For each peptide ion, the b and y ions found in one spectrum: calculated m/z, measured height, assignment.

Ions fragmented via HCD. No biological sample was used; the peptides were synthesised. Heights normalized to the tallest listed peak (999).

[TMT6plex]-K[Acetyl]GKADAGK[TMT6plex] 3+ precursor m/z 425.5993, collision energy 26
376.276 → 999 = y1
433.297 → 729 = y2
386.232 → 549 = b5²⁺
293.200 → 519 = b3²⁺
504.334 → 500 = y3
619.361 → 290 = y4
328.718 → 270 = b4²⁺
421.750 → 140 = b6²⁺
585.392 → 90 = b3
690.398 → 90 = y5
252.671 → 30 = y3²⁺
656.429 → 30 = b4

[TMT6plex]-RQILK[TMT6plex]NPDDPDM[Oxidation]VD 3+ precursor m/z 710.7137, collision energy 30
769.956 → 999 = b9²⁺
712.443 → 320 = b8²⁺
592.228 → 270 = y5
606.403 → 90 = b6²⁺
875.996 → 90 = b11²⁺
949.514 → 60 = b12²⁺
233.113 → 50 = y2
549.382 → 40 = b5²⁺
707.255 → 40 = y6
380.149 → 30 = y3
386.271 → 10 = b1

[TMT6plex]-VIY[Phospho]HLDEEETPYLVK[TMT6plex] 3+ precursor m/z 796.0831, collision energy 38
525.765 → 999 = b6²⁺
411.709 → 659 = b4²⁺
848.544 → 649 = y5
376.276 → 589 = y1
475.344 → 529 = y2
590.286 → 480 = b7²⁺
654.807 → 430 = b8²⁺
588.428 → 420 = y3
822.411 → 220 = b4
719.329 → 210 = b9²⁺
751.492 → 200 = y4
468.251 → 150 = b5²⁺
685.352 → 150 = b3
442.323 → 120 = b2
329.239 → 110 = b1
1050.522 → 90 = b6
949.592 → 80 = y6
935.495 → 70 = b5
769.852 → 60 = b10²⁺
424.776 → 50 = y5²⁺
1078.635 → 40 = y7
1179.565 → 30 = b7
1207.677 → 20 = y8
1308.607 → 20 = b8
1437.650 → 20 = b9
818.379 → 10 = b11²⁺
1451.747 → 10 = y10

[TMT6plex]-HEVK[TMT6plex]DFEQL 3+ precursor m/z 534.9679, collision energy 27
672.372 → 999 = b7²⁺
534.316 → 539 = b5²⁺
736.401 → 390 = b8²⁺
607.850 → 330 = b6²⁺
476.803 → 160 = b4²⁺
132.102 → 90 = y1
260.160 → 90 = y2
367.229 → 40 = b1
298.174 → 30 = b3²⁺
496.272 → 30 = b2
248.639 → 20 = b2²⁺
389.203 → 10 = y3
1008.556 → 10 = y6

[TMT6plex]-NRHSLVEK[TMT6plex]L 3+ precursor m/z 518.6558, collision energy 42
618.402 → 999 = y3
717.471 → 872 = y4
489.360 → 808 = y2
533.304 → 489 = b7²⁺
419.248 → 351 = b5²⁺
362.706 → 340 = b4²⁺
500.314 → 308 = b2
917.587 → 276 = y6
250.661 → 255 = b2²⁺
468.782 → 244 = b6²⁺
830.555 → 234 = y5
1065.600 → 234 = b7
344.213 → 128 = b1
1054.646 → 128 = y7
319.190 → 106 = b3²⁺
837.489 → 106 = b5
459.297 → 96 = y6²⁺
605.877 → 85 = y8²⁺
936.558 → 74 = b6
132.102 → 53 = y1

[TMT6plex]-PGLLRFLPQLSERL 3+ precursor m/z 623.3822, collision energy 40
842.473 → 999 = y7
626.392 → 629 = b9²⁺
497.328 → 549 = b3
383.760 → 470 = b5²⁺
513.837 → 440 = b7²⁺
790.972 → 350 = b12²⁺
288.203 → 330 = y2
617.362 → 270 = y5
682.934 → 210 = b10²⁺
610.413 → 200 = b4
504.278 → 190 = y4
726.450 → 190 = b11²⁺
1102.625 → 170 = y9
457.295 → 160 = b6²⁺
745.420 → 140 = y6
955.557 → 140 = y8
421.740 → 130 = y7²⁺
562.363 → 90 = b8²⁺
132.102 → 80 = y1
417.246 → 70 = y3
771.462 → 70 = y13²⁺
686.409 → 60 = y11²⁺

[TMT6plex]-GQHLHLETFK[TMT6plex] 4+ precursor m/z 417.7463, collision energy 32
376.276 → 999 = y1
401.730 → 609 = b5²⁺
665.393 → 340 = b4
523.344 → 270 = y2
552.309 → 230 = b3
522.793 → 210 = b7²⁺
458.272 → 160 = b6²⁺
624.392 → 130 = y3
415.250 → 80 = b2
276.658 → 60 = b3²⁺
348.864 → 60 = b7³⁺
333.200 → 40 = b4²⁺
573.317 → 40 = b8²⁺
802.452 → 30 = b5
262.176 → 20 = y2²⁺
305.850 → 20 = b6³⁺
382.547 → 20 = b8³⁺
502.292 → 20 = y6²⁺
753.434 → 20 = y4

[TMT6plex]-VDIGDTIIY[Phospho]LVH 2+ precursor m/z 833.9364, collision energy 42
156.077 → 999 = y1
830.446 → 529 = b6
729.398 → 490 = b5
444.266 → 440 = b2
943.530 → 400 = b7
255.145 → 150 = y2
1056.614 → 140 = b8
329.239 → 130 = b1
557.350 → 120 = b3
614.371 → 80 = b4
1299.644 → 40 = b9
611.259 → 30 = y4
368.229 → 20 = y3

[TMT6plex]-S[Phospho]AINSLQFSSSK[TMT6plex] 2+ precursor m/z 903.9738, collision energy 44
376.276 → 999 = y1
637.372 → 629 = y4
463.308 → 619 = y2
397.169 → 559 = b1
550.340 → 500 = y3
784.440 → 460 = y5
912.499 → 180 = y6
581.290 → 80 = b3
695.333 → 80 = b4
1025.583 → 70 = y7
1112.615 → 70 = y8
468.206 → 60 = b2
1226.658 → 60 = y9

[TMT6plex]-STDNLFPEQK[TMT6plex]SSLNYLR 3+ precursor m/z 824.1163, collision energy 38
533.277 → 999 = b3
647.320 → 959 = b4
760.404 → 959 = b5
175.119 → 759 = y1
782.438 → 759 = y11²⁺
907.472 → 559 = b6
669.391 → 320 = y9²⁺
317.202 → 240 = b1
288.203 → 200 = y2
852.457 → 200 = y7
855.972 → 200 = y12²⁺
418.250 → 160 = b2
969.536 → 160 = y14²⁺
1010.541 → 160 = b14²⁺
1148.615 → 160 = b16²⁺
1563.869 → 160 = y11
765.425 → 120 = y6
853.462 → 120 = b11²⁺
451.266 → 80 = y3
565.309 → 80 = y4
605.361 → 80 = y8²⁺
809.946 → 80 = b10²⁺
1092.073 → 80 = b15²⁺
1133.568 → 80 = b8
678.393 → 40 = y5
896.978 → 40 = b12²⁺
912.514 → 40 = y13²⁺
953.520 → 40 = b13²⁺
1209.715 → 40 = y8

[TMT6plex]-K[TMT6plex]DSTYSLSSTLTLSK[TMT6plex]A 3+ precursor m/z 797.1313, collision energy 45
351.731 → 999 = b2²⁺
534.345 → 959 = y3
570.819 → 939 = b6²⁺
527.303 → 649 = b5²⁺
445.771 → 589 = b4²⁺
447.313 → 430 = y2
748.477 → 420 = y5
647.429 → 390 = y4
395.247 → 350 = b3²⁺
702.455 → 260 = b2
627.361 → 240 = b7²⁺
670.877 → 220 = b8²⁺
587.428 → 140 = b1
861.561 → 110 = y6
1053.598 → 110 = b5
890.535 → 100 = b4
1140.630 → 100 = b6
789.487 → 80 = b3
294.218 → 70 = b1²⁺
714.393 → 60 = b9²⁺
962.608 → 40 = y7
1253.714 → 40 = b7
1049.640 → 30 = y8

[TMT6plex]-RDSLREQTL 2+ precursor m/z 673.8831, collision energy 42
846.468 → 999 = y7
493.783 → 749 = b6²⁺
961.495 → 619 = y8
386.271 → 599 = b1
608.336 → 599 = b8²⁺
501.298 → 589 = b2
429.261 → 480 = b5²⁺
233.150 → 420 = y2
557.812 → 360 = b7²⁺
132.102 → 270 = y1
588.330 → 230 = b3
701.414 → 220 = b4
646.352 → 150 = y5
759.436 → 150 = y6
351.211 → 60 = b4²⁺
986.558 → 60 = b6
361.208 → 40 = y3

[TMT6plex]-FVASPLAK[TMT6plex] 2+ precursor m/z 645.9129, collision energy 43
377.239 → 999 = b1
657.450 → 689 = y4
476.307 → 649 = b2
547.344 → 609 = b3
376.276 → 490 = y1
634.376 → 480 = b4
447.313 → 470 = y2
815.519 → 160 = y6
744.482 → 150 = y5
560.397 → 100 = y3
844.513 → 70 = b6
914.587 → 70 = y7
329.228 → 20 = y4²⁺
731.429 → 10 = b5